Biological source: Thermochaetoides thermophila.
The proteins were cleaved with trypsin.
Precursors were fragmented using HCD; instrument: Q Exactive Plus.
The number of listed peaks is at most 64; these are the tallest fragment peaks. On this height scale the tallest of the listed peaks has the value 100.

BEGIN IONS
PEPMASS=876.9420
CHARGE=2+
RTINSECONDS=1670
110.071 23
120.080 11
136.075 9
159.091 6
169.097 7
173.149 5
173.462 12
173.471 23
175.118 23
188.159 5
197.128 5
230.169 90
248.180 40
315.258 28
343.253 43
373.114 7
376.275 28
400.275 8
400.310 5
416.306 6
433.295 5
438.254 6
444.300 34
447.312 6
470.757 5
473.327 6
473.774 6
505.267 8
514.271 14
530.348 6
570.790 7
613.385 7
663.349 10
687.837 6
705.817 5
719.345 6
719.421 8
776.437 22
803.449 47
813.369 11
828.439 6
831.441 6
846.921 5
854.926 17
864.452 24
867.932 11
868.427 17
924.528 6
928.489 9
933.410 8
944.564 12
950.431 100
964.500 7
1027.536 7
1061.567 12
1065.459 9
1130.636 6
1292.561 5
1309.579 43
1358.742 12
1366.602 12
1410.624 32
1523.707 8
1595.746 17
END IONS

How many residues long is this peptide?
The peptide has 12 residues.

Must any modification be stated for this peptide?
Yes, the peptide has a TMT 6/10/11-plex tag on the N-terminus and carbamidomethylation on C10.

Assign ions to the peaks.
175.118	y1+
813.369	y6+
950.431	y7+
1065.459	y8+
1309.579	y10+
1410.624	y11+
705.817	y11++
343.253	b1+
444.300	b2+
803.449	b5+
470.757	b6++
1027.536	b7+
514.271	b7++
933.410	y7-NH3+
1292.561	y10-NH3+
505.267	b7-H2O++
570.790	b8-H2O++
315.258	a1+
416.306	a2+
867.932	parent-H2O++
868.427	parent-NH3++
110.071	Imm-H
120.080	Imm-F
230.169	tag ion

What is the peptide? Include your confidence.
[TMT6plex]-ITPFDHSMFC[Carbamidomethyl]LR
Confidence: confident
Next best: none in contention

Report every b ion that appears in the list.
b1, b2, b5, b6 and b7.

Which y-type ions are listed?
y1, y6, y7, y8, y10 and y11.